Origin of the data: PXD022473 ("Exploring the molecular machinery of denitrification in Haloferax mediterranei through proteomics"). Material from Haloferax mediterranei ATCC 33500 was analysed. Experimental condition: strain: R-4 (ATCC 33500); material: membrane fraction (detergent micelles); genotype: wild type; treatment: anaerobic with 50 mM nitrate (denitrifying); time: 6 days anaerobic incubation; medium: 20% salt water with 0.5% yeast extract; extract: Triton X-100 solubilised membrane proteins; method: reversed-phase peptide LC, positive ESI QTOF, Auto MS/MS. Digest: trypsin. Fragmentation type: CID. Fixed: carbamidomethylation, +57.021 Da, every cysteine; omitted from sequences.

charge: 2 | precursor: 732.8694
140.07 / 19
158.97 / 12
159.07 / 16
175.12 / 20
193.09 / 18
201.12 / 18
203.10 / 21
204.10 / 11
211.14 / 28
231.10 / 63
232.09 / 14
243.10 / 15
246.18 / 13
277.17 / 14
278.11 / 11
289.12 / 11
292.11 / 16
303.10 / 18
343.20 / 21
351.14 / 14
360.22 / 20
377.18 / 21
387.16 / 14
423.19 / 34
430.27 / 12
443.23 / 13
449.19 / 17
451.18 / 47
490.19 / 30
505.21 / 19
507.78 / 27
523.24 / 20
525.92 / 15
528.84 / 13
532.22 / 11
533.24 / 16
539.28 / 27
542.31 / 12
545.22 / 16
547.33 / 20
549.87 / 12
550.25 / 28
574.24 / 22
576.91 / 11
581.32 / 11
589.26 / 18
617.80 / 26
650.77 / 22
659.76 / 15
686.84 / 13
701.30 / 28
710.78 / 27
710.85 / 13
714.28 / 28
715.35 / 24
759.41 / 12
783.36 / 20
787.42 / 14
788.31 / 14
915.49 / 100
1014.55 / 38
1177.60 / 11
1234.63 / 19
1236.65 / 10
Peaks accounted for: y_1 +R = 175.12, y_4 +ALA = 430.27, y_7 +DLE = 787.42, y_9 +GA = 915.49, y_10 +V = 1014.55, y_10++ = 507.78, y_11 +Y = 1177.60, y_12 +G = 1234.63, b_2 +TE = 231.10, b_4 +GY = 451.18, b_5 +V = 550.25, b_6-H2O = 589.26, a_2 = 203.10, a_4 = 423.19
Assignment: TEGYVGADLEALAR
Probability: 90%
Modifications: none
Elemental formula: C63H101N17O23
Monoisotopic mass: 1463.7256 Da
Precursor error: -0.9 ppm
Explained intensity: 34%
Bonds covered: 7 of 13
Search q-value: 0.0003
Protein: AAA family ATPase (spoVK, I3R831)
Residues: 664-677
Precursor neutral mass: 1463.724 Da
Stretches of unproven order: T1-E2, G6-A7, D8-E10, A11-A13